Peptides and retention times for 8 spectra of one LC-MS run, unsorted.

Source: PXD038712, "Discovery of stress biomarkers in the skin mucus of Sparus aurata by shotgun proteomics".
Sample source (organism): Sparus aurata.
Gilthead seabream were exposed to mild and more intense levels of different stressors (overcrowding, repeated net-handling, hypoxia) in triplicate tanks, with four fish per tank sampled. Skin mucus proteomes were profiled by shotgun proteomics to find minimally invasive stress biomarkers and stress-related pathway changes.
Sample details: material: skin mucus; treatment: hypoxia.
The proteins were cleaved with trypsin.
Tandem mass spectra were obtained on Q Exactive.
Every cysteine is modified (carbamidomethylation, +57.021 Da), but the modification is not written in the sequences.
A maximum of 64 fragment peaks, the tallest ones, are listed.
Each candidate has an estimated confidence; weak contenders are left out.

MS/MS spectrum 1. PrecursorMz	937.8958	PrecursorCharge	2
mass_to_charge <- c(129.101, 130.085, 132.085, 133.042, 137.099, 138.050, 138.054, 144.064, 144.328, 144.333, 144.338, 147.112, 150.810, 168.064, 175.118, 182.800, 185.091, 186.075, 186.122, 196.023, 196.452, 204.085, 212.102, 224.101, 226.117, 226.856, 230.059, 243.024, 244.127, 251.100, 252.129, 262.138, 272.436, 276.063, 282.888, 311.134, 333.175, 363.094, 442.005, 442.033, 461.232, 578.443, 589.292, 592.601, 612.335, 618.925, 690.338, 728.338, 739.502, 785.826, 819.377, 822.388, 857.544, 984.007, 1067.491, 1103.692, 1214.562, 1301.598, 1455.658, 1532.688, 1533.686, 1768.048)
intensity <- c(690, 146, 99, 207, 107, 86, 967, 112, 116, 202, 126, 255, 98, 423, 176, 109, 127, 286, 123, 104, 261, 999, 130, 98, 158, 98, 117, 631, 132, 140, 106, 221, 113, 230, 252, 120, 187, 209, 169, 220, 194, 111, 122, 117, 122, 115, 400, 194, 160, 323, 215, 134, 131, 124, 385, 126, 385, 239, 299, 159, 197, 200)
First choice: CDSGPGSFTFETQQADK (prob. 99%)
Assignments:
129.10 y1-H2O
690.34 y6
1067.49 y9
1214.56 y10
1455.66 y13
147.11 y1
1301.60 y11
276.06 b2
262.14 y2
819.38 y7
363.09 b3
133.04 a1
728.34 y13^2
461.23 y4
333.18 y3
130.09 y1-NH3
244.13 y2-H2O
212.10 int. GPG
589.29 y5
RT (min): 72.6

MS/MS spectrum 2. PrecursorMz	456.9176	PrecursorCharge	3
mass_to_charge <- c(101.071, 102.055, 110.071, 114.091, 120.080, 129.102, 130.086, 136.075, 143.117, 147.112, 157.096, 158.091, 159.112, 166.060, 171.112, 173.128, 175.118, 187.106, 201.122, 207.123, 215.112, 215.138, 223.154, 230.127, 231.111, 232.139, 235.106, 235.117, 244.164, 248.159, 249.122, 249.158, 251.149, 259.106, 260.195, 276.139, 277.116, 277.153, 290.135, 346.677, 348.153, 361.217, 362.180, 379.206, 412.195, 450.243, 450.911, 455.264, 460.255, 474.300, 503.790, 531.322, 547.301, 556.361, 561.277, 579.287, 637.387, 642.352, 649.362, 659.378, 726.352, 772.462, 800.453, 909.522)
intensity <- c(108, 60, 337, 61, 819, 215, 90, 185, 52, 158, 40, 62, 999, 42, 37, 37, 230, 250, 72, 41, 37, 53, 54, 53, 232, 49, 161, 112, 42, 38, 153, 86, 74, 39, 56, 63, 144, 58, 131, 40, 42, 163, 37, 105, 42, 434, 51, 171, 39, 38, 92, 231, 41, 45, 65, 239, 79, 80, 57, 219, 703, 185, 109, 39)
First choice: QFSPHLQGLSVR (prob. 99%)
Assignments:
120.08 immonium F
110.07 immonium H
531.32 y5
175.12 y1
659.38 y6
772.46 y7
455.26 y8^2
361.22 y3
290.14 b5-H2O^2
101.07 a1
503.79 y9^2
642.35 y6-NH3
158.09 y1-NH3
450.91 parent-H2O^3
547.30 y10^2
346.68 b6-H2O^2
259.11 b2-NH3
909.52 y8
474.30 y4
Probably co-isolated: SVFEAFGR, 2+, precursor 456.73. Ions: b2 187.11, y2 232.14, y3 379.21, y4 450.24, y5 579.29, y6 726.35
RT (min): 80.5

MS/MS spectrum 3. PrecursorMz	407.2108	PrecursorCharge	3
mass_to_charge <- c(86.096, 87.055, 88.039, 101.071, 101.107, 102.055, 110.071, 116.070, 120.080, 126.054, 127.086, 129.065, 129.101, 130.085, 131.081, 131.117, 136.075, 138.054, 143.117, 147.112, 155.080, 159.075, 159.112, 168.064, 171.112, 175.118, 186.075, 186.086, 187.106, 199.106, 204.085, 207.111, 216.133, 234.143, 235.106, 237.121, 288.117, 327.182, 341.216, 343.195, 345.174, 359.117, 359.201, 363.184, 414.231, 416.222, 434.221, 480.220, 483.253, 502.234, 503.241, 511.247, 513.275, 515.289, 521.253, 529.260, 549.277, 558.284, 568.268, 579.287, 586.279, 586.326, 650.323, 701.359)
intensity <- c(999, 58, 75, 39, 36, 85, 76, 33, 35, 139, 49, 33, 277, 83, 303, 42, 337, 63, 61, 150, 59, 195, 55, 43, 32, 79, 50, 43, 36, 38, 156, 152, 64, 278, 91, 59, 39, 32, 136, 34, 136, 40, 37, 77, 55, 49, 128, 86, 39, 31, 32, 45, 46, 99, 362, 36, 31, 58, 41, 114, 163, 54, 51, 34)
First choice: KVDADGLSAESK (prob. 99%)
Assignments:
86.10 immonium L/I
521.25 y5
131.08 int. SA-CO
234.14 y2
129.10 y1-H2O
159.08 int. SA
586.28 b6
147.11 y1
345.17 y3-H2O
434.22 y4
102.06 immonium E
130.09 y1-NH3
363.18 y3
88.04 immonium D
216.13 y2-H2O
143.12 int. GL-CO
558.28 a6
414.23 b4
511.25 b5-H2O
568.27 b6-H2O
359.12 int. DADG
288.12 int. SAE
199.11 b4-NH3^2
529.26 b5
101.11 a1
343.20 b3
503.24 y5-H2O
171.11 int. GL
RT (min): 23.5

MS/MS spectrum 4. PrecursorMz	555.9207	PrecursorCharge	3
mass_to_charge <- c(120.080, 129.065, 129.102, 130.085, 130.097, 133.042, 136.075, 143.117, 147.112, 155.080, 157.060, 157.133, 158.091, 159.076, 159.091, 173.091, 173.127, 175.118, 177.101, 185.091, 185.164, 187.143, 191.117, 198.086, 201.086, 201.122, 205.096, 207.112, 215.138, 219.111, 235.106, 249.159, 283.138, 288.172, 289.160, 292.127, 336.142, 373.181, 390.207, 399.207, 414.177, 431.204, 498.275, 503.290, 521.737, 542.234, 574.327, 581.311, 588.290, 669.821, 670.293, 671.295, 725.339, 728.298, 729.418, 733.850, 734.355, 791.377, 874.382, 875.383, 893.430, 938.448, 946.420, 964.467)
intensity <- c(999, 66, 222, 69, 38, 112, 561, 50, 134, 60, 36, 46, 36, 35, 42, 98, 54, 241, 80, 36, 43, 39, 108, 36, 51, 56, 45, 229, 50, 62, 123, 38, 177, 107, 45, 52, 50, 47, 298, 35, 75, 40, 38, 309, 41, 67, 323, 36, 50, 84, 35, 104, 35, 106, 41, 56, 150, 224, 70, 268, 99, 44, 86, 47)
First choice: PGQMQEGFGCAITNR (prob. 99%)
Assignments:
120.08 immonium F
574.33 y5
503.29 y4
390.21 y3
175.12 y1
791.38 y7
283.14 b3
734.36 y6
133.04 immonium C(cam)
728.30 b7
177.10 int. GF-CO
414.18 b4
542.23 b5
155.08 b2
215.14 int. IT
373.18 y3-NH3
205.10 int. GF
289.16 y2
938.45 y8
187.14 int. IT-CO
158.09 y1-NH3
RT (min): 72.8

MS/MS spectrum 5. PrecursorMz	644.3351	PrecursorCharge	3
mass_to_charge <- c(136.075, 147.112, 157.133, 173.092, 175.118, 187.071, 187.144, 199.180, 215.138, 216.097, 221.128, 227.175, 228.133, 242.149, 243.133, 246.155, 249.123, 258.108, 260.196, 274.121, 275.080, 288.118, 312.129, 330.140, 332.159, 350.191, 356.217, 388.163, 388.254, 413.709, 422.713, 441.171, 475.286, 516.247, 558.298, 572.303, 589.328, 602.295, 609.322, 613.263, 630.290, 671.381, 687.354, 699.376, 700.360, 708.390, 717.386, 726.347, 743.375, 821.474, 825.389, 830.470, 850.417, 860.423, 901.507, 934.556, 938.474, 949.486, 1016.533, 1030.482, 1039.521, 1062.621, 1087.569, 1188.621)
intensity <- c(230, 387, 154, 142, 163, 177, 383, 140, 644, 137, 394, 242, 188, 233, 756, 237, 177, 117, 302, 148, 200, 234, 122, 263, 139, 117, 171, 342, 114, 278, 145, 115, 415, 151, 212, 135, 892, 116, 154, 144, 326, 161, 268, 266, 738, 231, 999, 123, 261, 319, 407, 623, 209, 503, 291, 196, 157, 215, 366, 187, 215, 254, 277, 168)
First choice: LELCNLTADALQNSQLK (prob. 99%)
Assignments:
717.39 y6
589.33 y5
243.13 b2
700.36 y6-NH3
215.14 a2
830.47 y7
475.29 y4
147.11 y1
1016.53 y9
388.16 int. LCN
630.29 b5
260.20 y2
901.51 y8
1087.57 y10
699.38 y6-H2O
330.14 int. QNS
743.38 b6
288.12 int. TAD
242.15 int. LQ
275.08 int. CN
228.13 int. NL
1030.48 b9
187.07 int. AD
356.22 b3
1188.62 y11
516.25 b4
274.12 int. LC
613.26 b5-NH3
173.09 int. TA
216.10 int. SQ
572.30 y5-NH3
726.35 b6-NH3
312.13 int. QNS-H2O
350.19 y6-H2O^2
258.11 int. ADA
602.30 a5
388.25 y3
RT (min): 125.3

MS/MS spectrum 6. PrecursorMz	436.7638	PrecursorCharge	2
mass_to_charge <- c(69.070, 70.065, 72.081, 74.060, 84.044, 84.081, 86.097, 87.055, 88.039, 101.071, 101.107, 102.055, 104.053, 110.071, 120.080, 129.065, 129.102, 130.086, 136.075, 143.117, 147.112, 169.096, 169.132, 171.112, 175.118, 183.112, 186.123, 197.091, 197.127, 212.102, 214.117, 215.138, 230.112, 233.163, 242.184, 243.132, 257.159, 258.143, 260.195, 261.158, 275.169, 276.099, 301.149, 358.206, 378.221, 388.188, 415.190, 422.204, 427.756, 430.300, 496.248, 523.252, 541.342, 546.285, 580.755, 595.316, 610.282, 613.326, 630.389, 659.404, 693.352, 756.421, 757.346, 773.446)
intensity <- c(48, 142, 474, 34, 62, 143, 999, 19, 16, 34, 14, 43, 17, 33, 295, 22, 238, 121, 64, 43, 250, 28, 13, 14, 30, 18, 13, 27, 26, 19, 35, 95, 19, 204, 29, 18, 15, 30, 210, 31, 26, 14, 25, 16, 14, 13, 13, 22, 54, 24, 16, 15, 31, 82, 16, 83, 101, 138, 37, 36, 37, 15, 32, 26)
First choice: VNTQAVLK (prob. 99%)
Assignments:
86.10 immonium L/I
72.08 immonium V
147.11 y1
129.10 y1-H2O
260.20 y2
84.08 immonium K-NH3
613.33 b6
130.09 y1-NH3
595.32 b6-H2O
84.04 immonium Q-NH3
427.76 parent-H2O^2
143.12 int. AV-CO
659.40 y6
214.12 b2
101.07 immonium Q
74.06 immonium T
242.18 y2-H2O
197.09 b2-NH3
773.45 y7
301.15 int. TQA
430.30 y4
212.10 int. TQ-H2O
230.11 int. TQ
87.06 immonium N
496.25 b5-H2O
756.42 y7-NH3
101.11 immonium K
378.22 y7-H2O^2
171.11 int. AV
415.19 int. NTQA
186.12 a2
Probably co-isolated: IFSTM(ox)QK, 2+, precursor 435.72. Ions: b2 261.16, y2 275.17, y3 422.20, y4 523.25, y5 610.28, y6 757.35
RT (min): 26.3

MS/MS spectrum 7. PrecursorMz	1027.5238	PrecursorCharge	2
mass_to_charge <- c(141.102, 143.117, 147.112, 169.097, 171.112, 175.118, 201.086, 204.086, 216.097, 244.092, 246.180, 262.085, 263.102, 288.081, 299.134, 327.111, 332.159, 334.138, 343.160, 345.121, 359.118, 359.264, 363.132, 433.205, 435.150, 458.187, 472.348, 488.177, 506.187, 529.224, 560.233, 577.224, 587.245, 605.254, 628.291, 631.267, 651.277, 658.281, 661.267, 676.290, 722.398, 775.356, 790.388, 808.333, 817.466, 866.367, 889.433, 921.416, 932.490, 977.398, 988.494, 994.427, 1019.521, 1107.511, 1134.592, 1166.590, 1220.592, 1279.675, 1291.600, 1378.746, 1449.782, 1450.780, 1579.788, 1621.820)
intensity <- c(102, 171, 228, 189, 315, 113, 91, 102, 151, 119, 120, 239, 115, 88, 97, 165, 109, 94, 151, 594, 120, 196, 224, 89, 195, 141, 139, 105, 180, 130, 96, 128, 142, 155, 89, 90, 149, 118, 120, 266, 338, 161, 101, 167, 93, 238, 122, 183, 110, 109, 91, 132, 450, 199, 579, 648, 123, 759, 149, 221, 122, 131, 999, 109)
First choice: VAFDGDAVLFSDESEIIVK (prob. 99%)
Assignments:
1279.68 y11
1166.59 y10
1019.52 y9
171.11 b2
676.29 b7
147.11 y1
1378.75 y12
359.26 y3
435.15 int. FDGD
143.12 a2
775.36 b8
605.25 b6
343.16 int. GDAV
587.25 b6-H2O
472.35 y4
1450.78 y13 iso1
1449.78 y13
359.12 int. DGDA
246.18 y2
244.09 int. GDA
658.28 b7-H2O
932.49 y8
1621.82 y15
334.14 int. AFD
817.47 y7
433.21 b4
288.08 int. DGD
RT (min): 142.7

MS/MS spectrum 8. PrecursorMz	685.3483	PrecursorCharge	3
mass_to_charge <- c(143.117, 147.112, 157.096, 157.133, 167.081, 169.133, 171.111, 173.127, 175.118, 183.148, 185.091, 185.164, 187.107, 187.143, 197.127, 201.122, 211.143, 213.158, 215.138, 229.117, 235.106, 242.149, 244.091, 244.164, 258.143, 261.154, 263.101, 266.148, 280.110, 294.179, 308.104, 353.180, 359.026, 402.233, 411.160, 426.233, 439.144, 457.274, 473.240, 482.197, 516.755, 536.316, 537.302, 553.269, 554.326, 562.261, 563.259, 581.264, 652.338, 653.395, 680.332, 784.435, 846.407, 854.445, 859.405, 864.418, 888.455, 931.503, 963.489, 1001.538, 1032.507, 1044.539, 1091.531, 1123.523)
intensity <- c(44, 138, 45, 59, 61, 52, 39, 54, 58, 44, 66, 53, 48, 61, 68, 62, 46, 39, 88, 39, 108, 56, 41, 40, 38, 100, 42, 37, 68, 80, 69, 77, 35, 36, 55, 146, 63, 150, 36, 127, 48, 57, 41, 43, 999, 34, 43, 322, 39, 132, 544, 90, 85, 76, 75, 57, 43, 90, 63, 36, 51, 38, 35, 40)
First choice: SGHEAVVPSVCFMVPPVNK (prob. 90%)
Assignments:
554.33 y5
680.33 b7
581.26 b6
457.27 y4
147.11 y1
653.40 y6
482.20 b5
261.15 y2
931.50 y8
784.44 y7
846.41 b9-H2O
294.18 int. VPP
308.10 int. CF
280.11 int. CF-CO
197.13 int. VP
185.09 int. PS
439.14 int. CFM
963.49 b10
167.08 int. PS-H2O
864.42 b9
411.16 b4
169.13 int. VP-CO
187.11 int. SV
157.10 int. PS-CO
143.12 int. AV-CO
563.26 b6-H2O
553.27 a6
537.30 y5-NH3
1123.52 b11
652.34 a7
171.11 int. AV
473.24 b10-H2O^2
1091.53 y9
562.26 b11^2
RT (min): 107.0